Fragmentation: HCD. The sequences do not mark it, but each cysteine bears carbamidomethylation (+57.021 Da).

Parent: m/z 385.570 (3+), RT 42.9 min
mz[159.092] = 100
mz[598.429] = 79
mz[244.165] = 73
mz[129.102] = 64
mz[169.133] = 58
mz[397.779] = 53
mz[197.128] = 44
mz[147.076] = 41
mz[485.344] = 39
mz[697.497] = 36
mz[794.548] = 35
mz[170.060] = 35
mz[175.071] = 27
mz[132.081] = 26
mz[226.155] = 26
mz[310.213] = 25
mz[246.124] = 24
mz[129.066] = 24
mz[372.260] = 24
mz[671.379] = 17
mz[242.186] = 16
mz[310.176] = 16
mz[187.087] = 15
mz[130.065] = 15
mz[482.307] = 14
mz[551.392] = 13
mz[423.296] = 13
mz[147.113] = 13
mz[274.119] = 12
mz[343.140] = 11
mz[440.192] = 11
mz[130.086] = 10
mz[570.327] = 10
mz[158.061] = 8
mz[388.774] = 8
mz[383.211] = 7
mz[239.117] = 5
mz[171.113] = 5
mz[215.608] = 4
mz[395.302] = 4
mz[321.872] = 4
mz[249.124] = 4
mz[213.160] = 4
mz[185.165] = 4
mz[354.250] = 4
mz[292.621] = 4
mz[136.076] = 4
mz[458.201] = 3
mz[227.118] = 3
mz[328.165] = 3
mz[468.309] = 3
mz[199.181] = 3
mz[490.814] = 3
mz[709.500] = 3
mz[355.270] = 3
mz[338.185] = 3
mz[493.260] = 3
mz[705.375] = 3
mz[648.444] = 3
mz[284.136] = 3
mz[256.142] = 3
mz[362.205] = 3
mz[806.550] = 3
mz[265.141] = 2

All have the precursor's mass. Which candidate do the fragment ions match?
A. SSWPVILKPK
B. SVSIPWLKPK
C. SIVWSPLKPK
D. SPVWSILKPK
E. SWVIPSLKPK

SSWPVILKPK, candidate A.

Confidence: 99%
Fragment assignments: 147.11 [y1]; 244.17 [y2]; 372.26 [y3]; 485.34 [y4]; 598.43 [y5]; 697.50 [y6]; 794.55 [y7]; 397.78 [y7++]; 490.81 [y8++]; 175.07 [b2]; 458.20 [b4]; 129.10 [y1-H2O]; 130.09 [y1-NH3]; 226.16 [y2-H2O]; 354.25 [y3-H2O]; 482.31 [y8-NH3++]; 343.14 [b3-H2O]; 440.19 [b4-H2O]; 147.08 [a2]; 169.13 [internal PV-CO]; 185.17 [internal VI-CO]; 197.13 [internal PV]; 213.16 [internal VI]; 242.19 [internal LK]; 246.12 [internal SW-CO]; 274.12 [internal SW]; 310.21 [internal PVI]; 355.27 [internal ILK]; 423.30 [internal PVIL]; 551.39 [internal PVILK]; 648.44 [internal PVILKP]; 159.09 [immonium W]